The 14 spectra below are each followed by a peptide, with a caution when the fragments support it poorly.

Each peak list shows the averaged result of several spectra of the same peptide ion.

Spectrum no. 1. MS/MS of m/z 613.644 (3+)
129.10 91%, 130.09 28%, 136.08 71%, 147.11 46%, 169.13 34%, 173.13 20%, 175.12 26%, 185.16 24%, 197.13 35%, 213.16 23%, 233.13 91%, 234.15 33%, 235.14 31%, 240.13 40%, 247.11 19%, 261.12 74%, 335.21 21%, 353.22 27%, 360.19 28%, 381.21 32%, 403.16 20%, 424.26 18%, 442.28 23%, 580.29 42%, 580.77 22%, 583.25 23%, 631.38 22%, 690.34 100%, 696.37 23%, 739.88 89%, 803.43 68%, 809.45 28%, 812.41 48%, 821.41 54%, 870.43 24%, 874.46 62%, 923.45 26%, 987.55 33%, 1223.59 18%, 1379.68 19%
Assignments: y1+ +K at 147.11, y2+ +S at 234.15, y3+ +F at 381.21, y8+ at 923.45, y15++ at 870.43, b2+ +VP at 197.13, b3+ +Y at 360.19, y1-H2O+ at 129.10, y1-NH3+ at 130.09, a2+ at 169.13, Imm-Y at 136.08
Best match: VPYVGVDK(+58.01)DNLAEFSK
Conf.: 90%
Other possibilities: none found
Modifications: carboxymethylation on K8

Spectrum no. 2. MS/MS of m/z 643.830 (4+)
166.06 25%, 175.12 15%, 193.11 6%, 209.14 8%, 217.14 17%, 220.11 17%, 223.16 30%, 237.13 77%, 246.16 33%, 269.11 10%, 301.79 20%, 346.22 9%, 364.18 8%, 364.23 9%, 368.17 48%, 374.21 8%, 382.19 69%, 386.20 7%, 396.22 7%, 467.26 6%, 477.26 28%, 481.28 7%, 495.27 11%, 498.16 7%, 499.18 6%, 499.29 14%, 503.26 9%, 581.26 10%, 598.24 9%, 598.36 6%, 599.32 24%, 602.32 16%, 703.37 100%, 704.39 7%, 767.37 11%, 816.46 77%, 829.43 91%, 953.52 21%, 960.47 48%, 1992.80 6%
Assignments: y1+ +R at 175.12, y2+ +A at 246.16, y3+ +Q at 374.21, y4+ +E at 503.26, y5+ +V at 602.32, y6+ +T at 703.37, y7+ +L at 816.46, y8+ +H at 953.52, y8++ at 477.26, b7-H3PO4++ at 382.19, internal LHL at 364.23
Best match: FET(+79.97)AGFKIVGTKM(+15.99)LHLTVEQAR
Conf.: 50%
Other possibilities: FETAGFKIVGT(+79.97)KM(+15.99)LHLTVEQAR (35%)
Positional isomers that this scan does not fully resolve.

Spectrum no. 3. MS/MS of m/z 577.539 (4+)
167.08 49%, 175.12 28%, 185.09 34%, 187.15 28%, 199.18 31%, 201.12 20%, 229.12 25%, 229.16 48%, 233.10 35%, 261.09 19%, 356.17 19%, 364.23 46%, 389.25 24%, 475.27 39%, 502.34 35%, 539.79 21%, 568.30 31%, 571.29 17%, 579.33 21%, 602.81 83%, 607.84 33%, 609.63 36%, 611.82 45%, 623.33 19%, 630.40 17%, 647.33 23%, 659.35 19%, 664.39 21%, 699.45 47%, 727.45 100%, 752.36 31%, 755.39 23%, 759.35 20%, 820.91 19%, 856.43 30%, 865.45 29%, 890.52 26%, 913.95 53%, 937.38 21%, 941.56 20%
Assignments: y1+ +R at 175.12, y3+ +TI at 389.25, y4+ +L at 502.34, y5+ +Q at 630.40, y6+ +P at 727.45, y6++ at 364.23, y7+ +Y at 890.52, b2+ +EM at 261.09, b3-H2O+ at 356.17, a2+ at 233.10
Best match: EMLLDAM(+15.99)ENPEKYPQLTIR
Conf.: 90%
Other possibilities: none found
Modifications: oxidation on M7

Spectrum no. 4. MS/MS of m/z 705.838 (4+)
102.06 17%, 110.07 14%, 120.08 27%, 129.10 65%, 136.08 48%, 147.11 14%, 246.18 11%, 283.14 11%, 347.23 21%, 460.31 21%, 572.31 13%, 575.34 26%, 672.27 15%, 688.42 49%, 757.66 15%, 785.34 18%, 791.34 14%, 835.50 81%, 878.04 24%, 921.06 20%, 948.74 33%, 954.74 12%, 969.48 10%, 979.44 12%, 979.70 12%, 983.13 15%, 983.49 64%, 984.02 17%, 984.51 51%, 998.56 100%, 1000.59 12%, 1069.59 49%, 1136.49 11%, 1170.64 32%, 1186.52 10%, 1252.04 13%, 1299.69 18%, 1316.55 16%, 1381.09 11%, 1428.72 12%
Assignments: y1+ +K at 147.11, y2+ +V at 246.18, y3+ +T at 347.23, y4+ +L at 460.31, y5+ +D at 575.34, y6+ +L at 688.42, y7+ +F at 835.50, y8+ +Y at 998.56, y9+ +A at 1069.59, y10+ +T at 1170.64, y11+ +E at 1299.69, y12+ +E at 1428.72, y1-H2O+ at 129.10, Imm-E at 102.06, Imm-H at 110.07, Imm-F at 120.08, Imm-Y at 136.08
Best match: TDGFVITHGTDTM(+15.99)EETAYFLDLTVK
Conf.: 90%
Other possibilities: TDGFVITH(+15.99)GTDTMEETAYFLDLTVK (10%)
Positional isomers that this scan does not fully resolve.
Modifications: oxidation on M13

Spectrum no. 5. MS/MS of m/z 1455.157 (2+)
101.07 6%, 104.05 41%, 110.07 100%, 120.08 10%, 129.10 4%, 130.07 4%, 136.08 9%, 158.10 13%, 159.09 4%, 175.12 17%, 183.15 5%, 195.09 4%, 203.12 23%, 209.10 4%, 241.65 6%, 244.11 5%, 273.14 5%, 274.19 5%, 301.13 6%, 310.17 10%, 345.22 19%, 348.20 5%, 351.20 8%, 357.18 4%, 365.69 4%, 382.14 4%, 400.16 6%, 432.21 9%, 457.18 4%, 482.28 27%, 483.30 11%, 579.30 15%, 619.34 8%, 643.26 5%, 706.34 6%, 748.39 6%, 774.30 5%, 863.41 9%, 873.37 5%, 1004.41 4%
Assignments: y1+ +R at 175.12, y2+ +V at 274.19, y3+ +A at 345.22, y4+ +H at 482.28, y5+ +H at 619.34, y6+ +E at 748.39, y7+ +D at 863.41, y12++ at 706.34, b7+ at 873.37, b8+ +M at 1004.41, a2+ at 203.12, internal HG at 195.09, internal HA at 209.10, internal GW at 244.11, internal HY-CO at 273.14, internal HY at 301.13, internal PLH at 348.20, internal QID at 357.18, internal DFH at 400.16, internal DFHG at 457.18, Imm-Q at 101.07, Imm-M at 104.05, Imm-H at 110.07, Imm-F at 120.08, Imm-Y at 136.08, Imm-W at 159.09, y4+ isotope at 483.30
Best match: MVDFHGWMM(+15.99)PLHYGSQIDEHHAVR
Conf.: 80%
Other possibilities: MVDFHGWM(+15.99)MPLHYGSQIDEHHAVR (5%); something else (15%)
Positional isomers that this scan does not fully resolve.

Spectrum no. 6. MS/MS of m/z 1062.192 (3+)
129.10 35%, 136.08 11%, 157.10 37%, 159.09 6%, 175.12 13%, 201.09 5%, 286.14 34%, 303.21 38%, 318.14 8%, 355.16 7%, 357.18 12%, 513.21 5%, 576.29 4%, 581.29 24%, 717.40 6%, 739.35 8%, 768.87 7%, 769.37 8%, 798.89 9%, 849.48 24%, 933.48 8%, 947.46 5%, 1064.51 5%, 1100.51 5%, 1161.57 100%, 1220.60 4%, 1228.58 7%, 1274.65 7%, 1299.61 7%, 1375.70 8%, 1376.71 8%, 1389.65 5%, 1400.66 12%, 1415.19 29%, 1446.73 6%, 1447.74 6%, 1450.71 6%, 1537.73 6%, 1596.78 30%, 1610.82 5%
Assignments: y1+ +R at 175.12, y2+ +K at 303.21, y5+ +WLD at 717.40, y7+ +SE at 933.48, y8+ +M at 1064.51, y9+ +P at 1161.57, y9++ at 581.29, y10+ +I at 1274.65, y11+ +T at 1375.70, y12+ +A at 1446.73, b2+ +GV at 157.10, b3+ +E at 286.14, b4+ +A at 357.18, b13+ at 1389.65, a2+ at 129.10, internal EA at 201.09, internal PEQ at 355.16, Imm-Y at 136.08, Imm-W at 159.09, y11+ isotope at 1376.71, y12+ isotope at 1447.74
Best match: GVEAPEQLEEHGISVYATIPMSEWLDKR
Conf.: 90%
Other possibilities: none found
Modifications: none

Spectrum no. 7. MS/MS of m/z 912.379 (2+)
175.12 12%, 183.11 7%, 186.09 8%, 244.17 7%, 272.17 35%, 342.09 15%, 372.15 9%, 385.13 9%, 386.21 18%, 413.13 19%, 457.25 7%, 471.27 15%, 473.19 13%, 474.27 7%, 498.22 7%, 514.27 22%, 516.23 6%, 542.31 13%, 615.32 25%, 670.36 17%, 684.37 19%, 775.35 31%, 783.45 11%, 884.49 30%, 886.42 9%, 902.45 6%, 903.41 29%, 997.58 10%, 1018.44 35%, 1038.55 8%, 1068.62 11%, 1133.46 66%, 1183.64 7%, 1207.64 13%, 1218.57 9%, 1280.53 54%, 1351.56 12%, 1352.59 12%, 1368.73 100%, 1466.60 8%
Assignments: y1+ +R at 175.12, y2+ +P at 272.17, y3+ +N at 386.21, y4+ +A at 457.25, y5+ +G at 514.27, y6+ +T at 615.32, y7+ +C(+57.02) at 775.35, y8+ +Q at 903.41, y9+ +D at 1018.44, y10+ +D at 1133.46, y11+ +F at 1280.53, y13+ +DA at 1466.60, b4+ at 473.19, internal AN at 186.09
Best match: LS(+27.99)EDAFDDQC(+57.02)TGANPR
Conf.: 55%
Other possibilities: (+27.99)-LSEDAFDDQC(+57.02)TGANPR (40%)
Positional isomers that this scan does not fully resolve.

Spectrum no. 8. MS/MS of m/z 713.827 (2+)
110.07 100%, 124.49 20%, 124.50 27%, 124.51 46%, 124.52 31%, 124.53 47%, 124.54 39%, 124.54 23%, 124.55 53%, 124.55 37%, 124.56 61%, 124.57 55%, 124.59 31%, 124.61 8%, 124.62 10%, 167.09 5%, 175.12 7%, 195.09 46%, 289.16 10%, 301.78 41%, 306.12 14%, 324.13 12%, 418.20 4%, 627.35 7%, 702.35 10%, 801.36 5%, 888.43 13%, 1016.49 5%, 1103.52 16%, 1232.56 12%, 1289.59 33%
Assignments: y1+ +R at 175.12, y2+ +N at 289.16, y3+ +E at 418.20, y5+ +NK(+42.01) at 702.35, y6+ +W at 888.43, y7+ +Q at 1016.49, y8+ +S at 1103.52, y9+ +E at 1232.56, y10+ +G at 1289.59, b2+ +HG at 195.09, b3+ +E at 324.13, b3-H2O+ at 306.12, a2+ at 167.09, Imm-H at 110.07
Best match: HGESQWNK(+42.01)ENR
Conf.: 99%
Other possibilities: none found
Modifications: acetylation on K8

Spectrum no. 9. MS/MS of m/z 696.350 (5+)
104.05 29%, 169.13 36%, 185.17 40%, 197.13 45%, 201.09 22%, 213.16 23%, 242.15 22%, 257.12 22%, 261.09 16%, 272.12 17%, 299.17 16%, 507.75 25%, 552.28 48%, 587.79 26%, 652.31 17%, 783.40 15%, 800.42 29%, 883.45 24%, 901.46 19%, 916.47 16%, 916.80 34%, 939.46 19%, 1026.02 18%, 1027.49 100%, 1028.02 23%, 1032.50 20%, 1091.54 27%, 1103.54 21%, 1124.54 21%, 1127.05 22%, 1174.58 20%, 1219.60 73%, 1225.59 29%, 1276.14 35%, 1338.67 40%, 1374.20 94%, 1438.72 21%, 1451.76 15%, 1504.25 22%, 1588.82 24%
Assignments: y7+ at 939.46, y9+ +NA at 1124.54, y11+ +LT at 1338.67, y12+ +I at 1451.76, y13+ +H at 1588.82, y17++ at 1026.02, y18++ +M at 1091.54, y21++ +GQA at 1219.60, y22++ +I at 1276.14, y24++ +PV at 1374.20, y24+++ at 916.47, y25++ +E at 1438.72, b2+ +QL at 242.15, internal PV-CO at 169.13, internal VI-CO at 185.17, internal PV at 197.13, internal VI at 213.16, internal GQA at 257.12, internal IGQ at 299.17, Imm-M at 104.05, y24+++ isotope at 916.80
Best match: QLNVM(+15.99)EPVIGQAMFESVHILTNAC(+57.02)YNLLEK
Conf.: 90%
Other possibilities: none found
Modifications: oxidation on M5 and carbamidomethylation on C24

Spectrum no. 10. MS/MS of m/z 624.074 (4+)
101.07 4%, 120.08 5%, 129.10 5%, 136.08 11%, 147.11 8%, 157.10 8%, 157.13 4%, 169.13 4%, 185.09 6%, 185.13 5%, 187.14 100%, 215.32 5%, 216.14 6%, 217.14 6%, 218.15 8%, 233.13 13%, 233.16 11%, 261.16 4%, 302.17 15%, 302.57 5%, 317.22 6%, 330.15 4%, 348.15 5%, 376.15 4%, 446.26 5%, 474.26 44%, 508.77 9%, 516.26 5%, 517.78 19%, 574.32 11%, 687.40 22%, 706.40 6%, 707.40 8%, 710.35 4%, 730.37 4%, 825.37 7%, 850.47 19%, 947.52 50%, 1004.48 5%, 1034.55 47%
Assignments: y1+ +K at 147.11, y2+ +A at 218.15, y3+ +V at 317.22, y4+ +E at 446.26, y5+ +Q at 574.32, y6+ +L at 687.40, y7+ +Y at 850.47, y8+ +P at 947.52, y8++ at 474.26, y9+ +S at 1034.55, y9++ at 517.78, y1-H2O+ at 129.10, y9-H2O++ at 508.77, internal SP-CO at 157.10, internal SP at 185.09, internal TLS at 302.17, internal SPY-H2O at 330.15, internal SPY at 348.15, internal PYLQEV at 730.37, Imm-Q at 101.07, Imm-Y at 136.08
Best match: M(+15.99)PLTQEERIMTLSPYLQEVAK
Conf.: 55%
Other possibilities: MPLTQEERIM(+15.99)TLSPYLQEVAK (35%)
Positional isomers that this scan does not fully resolve.

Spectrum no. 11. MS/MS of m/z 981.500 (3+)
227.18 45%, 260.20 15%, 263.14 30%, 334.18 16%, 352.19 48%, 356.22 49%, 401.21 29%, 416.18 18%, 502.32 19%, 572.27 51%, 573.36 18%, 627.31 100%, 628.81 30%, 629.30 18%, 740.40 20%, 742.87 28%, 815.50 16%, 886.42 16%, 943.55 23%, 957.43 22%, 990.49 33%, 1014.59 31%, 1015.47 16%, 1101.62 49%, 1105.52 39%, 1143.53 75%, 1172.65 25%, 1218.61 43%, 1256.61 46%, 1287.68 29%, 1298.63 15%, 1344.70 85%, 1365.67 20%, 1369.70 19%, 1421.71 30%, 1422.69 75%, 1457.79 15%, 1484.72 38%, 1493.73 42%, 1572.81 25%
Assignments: y2+ +LK at 260.20, y4+ +EI at 502.32, y5+ +A at 573.36, y7+ +EL at 815.50, y8+ +Q at 943.55, y9+ +A at 1014.59, y10+ +S at 1101.62, y11+ +A at 1172.65, y12+ +D at 1287.68, y13+ +G at 1344.70, y14+ +I at 1457.79, y15+ +D at 1572.81, b4+ at 416.18, b11++ at 629.30, y25-H2O++ at 1369.70, internal EIL at 356.22
Best match: SVNDVK(+58.01)ADEQILDIGDASAQELAEILK
Conf.: 99%
Other possibilities: none found
Modifications: carboxymethylation on K6

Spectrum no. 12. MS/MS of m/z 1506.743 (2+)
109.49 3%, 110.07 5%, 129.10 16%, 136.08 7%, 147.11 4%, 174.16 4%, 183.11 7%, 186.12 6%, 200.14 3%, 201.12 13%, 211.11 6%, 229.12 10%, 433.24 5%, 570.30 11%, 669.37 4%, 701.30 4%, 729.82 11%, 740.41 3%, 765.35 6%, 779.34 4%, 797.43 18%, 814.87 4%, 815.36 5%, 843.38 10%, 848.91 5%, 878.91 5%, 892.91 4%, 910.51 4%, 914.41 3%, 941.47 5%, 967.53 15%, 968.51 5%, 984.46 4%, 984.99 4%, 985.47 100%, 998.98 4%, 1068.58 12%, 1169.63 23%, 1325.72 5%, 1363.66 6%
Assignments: y1+ +K at 147.11, y4+ +NTA at 433.24, y5+ +H at 570.30, y6+ +V at 669.37, y7+ +A at 740.41, y8+ +G at 797.43, y9+ +I at 910.51, y10+ +G at 967.53, y11+ +T at 1068.58, y12+ +T at 1169.63, y14+ +GV at 1325.72, y1-H2O+ at 129.10, y2-NH3+ at 201.12, b2-NH3+ at 211.11, a2+ at 200.14, Imm-H at 110.07
Best match: INPEANHEHVCLLGC(+57.02)GVTTGIGAVHNTAK
Conf.: 90%
Other possibilities: none found
Modifications: carbamidomethylation on C15

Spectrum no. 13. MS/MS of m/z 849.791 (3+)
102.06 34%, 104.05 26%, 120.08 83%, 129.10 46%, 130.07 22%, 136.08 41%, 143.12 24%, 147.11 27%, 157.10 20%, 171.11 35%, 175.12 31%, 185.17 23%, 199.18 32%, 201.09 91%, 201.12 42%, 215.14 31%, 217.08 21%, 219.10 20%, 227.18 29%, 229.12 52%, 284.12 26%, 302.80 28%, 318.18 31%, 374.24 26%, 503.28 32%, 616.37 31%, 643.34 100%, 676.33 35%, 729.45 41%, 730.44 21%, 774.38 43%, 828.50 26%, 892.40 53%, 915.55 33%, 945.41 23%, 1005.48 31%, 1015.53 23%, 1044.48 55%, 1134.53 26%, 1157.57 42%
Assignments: y1+ +K at 147.11, y3+ +NI at 374.24, y4+ +E at 503.28, y5+ +L at 616.37, y6+ +L at 729.45, y8+ +SV at 915.55, y18++ at 1015.53, b2+ +AV at 171.11, b3+ +F at 318.18, y1-H2O+ at 129.10, a2+ at 143.12, Imm-E at 102.06, Imm-F at 120.08, Imm-Y at 136.08
Best match: AVFLSPPYSVAEEELSVLLENIK
Conf.: 90%
Other possibilities: none found
Modifications: none

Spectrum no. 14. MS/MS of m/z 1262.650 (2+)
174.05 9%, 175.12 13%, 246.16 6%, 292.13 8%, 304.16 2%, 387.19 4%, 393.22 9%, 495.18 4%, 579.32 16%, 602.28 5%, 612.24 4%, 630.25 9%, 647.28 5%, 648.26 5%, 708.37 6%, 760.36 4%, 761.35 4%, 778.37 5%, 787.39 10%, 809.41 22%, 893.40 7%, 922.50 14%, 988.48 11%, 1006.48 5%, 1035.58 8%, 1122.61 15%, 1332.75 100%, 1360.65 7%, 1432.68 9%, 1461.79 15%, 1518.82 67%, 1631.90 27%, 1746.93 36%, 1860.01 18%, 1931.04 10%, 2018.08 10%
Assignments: y1+ +R at 175.12, y2+ +A at 246.16, y3+ +F at 393.22, y5+ +SV at 579.32, y6+ +E at 708.37, y7+ +T at 809.41, y8+ +I at 922.50, y9+ +L at 1035.58, y10+ +S at 1122.61, y12+ +PL at 1332.75, y13+ +E at 1461.79, y14+ +G at 1518.82, y15+ +L at 1631.90, y16+ +D at 1746.93, y17+ +L at 1860.01, y18+ +A at 1931.04, y19+ +S at 2018.08, b2+ +W(+3.99)T at 292.13, b7+ at 778.37, b8+ +D at 893.40, b9+ +L at 1006.48, b6-H2O+ at 647.28, b6-NH3+ at 648.26, b7-H2O+ at 760.36, b7-NH3+ at 761.35, b9-H2O+ at 988.48, internal SALD at 387.19
Best match: W(+3.99)TSQSALDLGEPLSLITESVFAR
Conf.: 99%
Other possibilities: none found
Modifications: oxidation to kynurenine on W1

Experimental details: The sample was prepared from Escherichia coli. Ion dissociation was performed by HCD.